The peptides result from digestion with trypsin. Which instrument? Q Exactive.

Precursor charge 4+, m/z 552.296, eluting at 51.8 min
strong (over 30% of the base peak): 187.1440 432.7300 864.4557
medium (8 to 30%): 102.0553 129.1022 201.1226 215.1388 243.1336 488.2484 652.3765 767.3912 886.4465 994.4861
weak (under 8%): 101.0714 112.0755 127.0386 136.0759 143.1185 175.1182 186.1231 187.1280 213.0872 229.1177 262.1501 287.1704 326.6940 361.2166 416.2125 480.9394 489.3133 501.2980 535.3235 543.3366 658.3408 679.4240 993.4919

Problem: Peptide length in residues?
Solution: The peptide has 19 residues.

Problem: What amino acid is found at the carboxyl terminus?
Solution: R, arginine.

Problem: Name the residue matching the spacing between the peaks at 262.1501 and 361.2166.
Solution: Delta = 99.0665; match: valine (V) (residue mass 99.0684).

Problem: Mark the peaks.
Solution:
* 175.12 = y1
* 262.15 = y2
* 361.22 = y3
* 489.31 = y4
* 652.38 = y5
* 326.69 = y5^2
* 767.39 = y6
* 864.46 = y7
* 432.73 = y7^2
* 993.49 = y8
* 215.14 = b2
* 501.30 = b5
* 488.25 = y8-18^2
* 187.14 = a2
* 186.12 = int. GK
* 201.12 = int. LD-28
* 213.09 = int. PD
* 229.12 = int. LD
* 243.13 = int. EI
* 287.17 = int. TGK
* 416.21 = int. TGKE
* 102.06 = imm(E)
* 136.08 = imm(Y)

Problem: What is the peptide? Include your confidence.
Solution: TLTGKEIELDIEPDYKVSR (99%)

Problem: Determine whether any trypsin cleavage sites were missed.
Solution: Uncut after K5 and K16; total 2.

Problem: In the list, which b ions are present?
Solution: b2 and b5.

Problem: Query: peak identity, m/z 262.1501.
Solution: Peak at m/z 262.1501, assigned y2: the last 2 residues (SR), charge 1+.

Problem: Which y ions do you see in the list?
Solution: y1, y2, y3, y4, y5, y6, y7 and y8.